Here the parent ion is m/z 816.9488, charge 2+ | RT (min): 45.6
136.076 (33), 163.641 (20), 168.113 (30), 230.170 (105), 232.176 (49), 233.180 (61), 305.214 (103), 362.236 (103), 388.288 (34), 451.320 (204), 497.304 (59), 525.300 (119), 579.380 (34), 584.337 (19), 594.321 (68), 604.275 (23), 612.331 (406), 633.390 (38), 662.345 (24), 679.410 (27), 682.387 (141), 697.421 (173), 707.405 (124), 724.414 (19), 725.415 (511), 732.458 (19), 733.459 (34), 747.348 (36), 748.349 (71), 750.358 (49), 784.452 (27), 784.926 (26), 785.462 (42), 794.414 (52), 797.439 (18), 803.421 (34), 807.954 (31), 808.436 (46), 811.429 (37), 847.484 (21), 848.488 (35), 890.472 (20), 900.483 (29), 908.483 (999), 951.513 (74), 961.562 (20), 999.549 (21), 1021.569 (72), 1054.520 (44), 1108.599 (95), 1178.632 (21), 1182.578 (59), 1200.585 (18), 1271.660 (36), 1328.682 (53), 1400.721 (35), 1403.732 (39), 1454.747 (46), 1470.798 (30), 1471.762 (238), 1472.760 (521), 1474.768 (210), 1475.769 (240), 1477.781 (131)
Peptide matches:
1) (+304.21)-GYSIPECQK(+304.21) (prob. 99%)
Precursor mass error: -0.5 ppm
Matched intensity: 58%
Bond coverage: 8 of 8
Order taken from the database: none
Peak annotations: y5 at 908.483 | b4 at 725.415 | b3 at 612.331 | y1 at 451.320 | a4 at 697.421 | y3 at 682.387 | b4-H2O at 707.405 | b2 at 525.300 | b1 at 362.236 | intact tag at 305.214 | y7 at 1108.599 | b6 at 951.513 | y6 at 1021.569 | b3-H2O at 594.321 | b8 at 1182.578 | a2 at 497.304 | parent-NH3 2+ at 808.436 | b7 at 1054.520 | y4 at 811.429 | y8 at 1271.660 | y2 at 579.380 | immonium Y at 136.076 | y5-H2O at 890.472 | a3 at 584.337

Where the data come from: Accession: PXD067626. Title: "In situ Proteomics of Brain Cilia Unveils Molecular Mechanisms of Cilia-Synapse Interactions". Sample source (organism): Mus musculus. For digestion, trypsin was used. Tandem mass spectra were obtained by HCD.